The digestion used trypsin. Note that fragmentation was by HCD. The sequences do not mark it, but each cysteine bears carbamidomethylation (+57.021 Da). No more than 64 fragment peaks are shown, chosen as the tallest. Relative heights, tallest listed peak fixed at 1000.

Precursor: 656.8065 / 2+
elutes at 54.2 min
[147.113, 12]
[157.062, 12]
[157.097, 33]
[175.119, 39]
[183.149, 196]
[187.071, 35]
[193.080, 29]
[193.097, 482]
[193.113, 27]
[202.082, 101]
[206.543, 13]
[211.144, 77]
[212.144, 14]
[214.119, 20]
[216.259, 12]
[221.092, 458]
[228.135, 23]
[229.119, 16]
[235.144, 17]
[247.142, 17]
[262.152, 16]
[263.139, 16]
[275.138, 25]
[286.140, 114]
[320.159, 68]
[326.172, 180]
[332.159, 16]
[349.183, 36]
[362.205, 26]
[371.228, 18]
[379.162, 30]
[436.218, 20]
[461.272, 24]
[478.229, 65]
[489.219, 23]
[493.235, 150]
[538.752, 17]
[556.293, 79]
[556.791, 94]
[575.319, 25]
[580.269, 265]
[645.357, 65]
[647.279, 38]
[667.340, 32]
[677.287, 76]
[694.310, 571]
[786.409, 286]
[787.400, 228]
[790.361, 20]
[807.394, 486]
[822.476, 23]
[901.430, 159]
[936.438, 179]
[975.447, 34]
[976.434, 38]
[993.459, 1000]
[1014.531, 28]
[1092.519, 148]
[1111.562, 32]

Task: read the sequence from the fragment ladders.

A precursor at m/z 656.8065 with charge 2+ means a neutral mass of 1311.598 Da.

y series read C-terminus first; origin at water plus a proton (19.018):
y1 175.119: +156.101 = R
y2 262.152: +87.033 = S
y3 349.183: +87.031 = S
y4 436.218: +87.035 = S
y5 493.235: +57.017 = G
y6 580.269: +87.034 = S
y7 694.310: +114.041 = N
y8 807.394: +113.084 = L/I
y9 936.438: +129.044 = E
y10 993.459: +57.021 = G
y11 1092.519: +99.060 = V
Step from the last y ion to MH+: 220.09 = a gap that could be G + Y

Reading the b ions from the N-terminus, with a proton (1.007) as the start:
b2 221.092: +220.085 = a gap that could be G + Y
b3 320.159: +99.067 = V

That gives {220.085}VGELNSGSSSR; these steps do not settle the rest. Leu and Ile weigh the same, so both are written L.

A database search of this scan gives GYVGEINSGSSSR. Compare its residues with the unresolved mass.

GY weighs 220.085, for the gap of 220.085.
Peptide mass: 1311.606 Da (calculated).

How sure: 90%
Annotation:
157.097 VG internal
175.119 y1
187.071 GE internal
193.097 a2
221.092 b2
228.135 IN internal
235.144 YV-CO internal
262.152 y2
263.139 YV internal
286.140 VGE internal
320.159 b3
332.159 y3-NH3
349.183 y3
436.218 y4
493.235 y5
580.269 y6
677.287 y7-NH3
694.310 y7
790.361 y8-NH3
807.394 y8
936.438 y9
975.447 y10-H2O
976.434 y10-NH3
993.459 y10
1092.519 y11
Likely co-fragmented peptide: SNPIDPNNVNTK [z=2] - y1 147.113, b2 202.082, y3 362.205, y4 461.272, y7 786.409, y8 901.430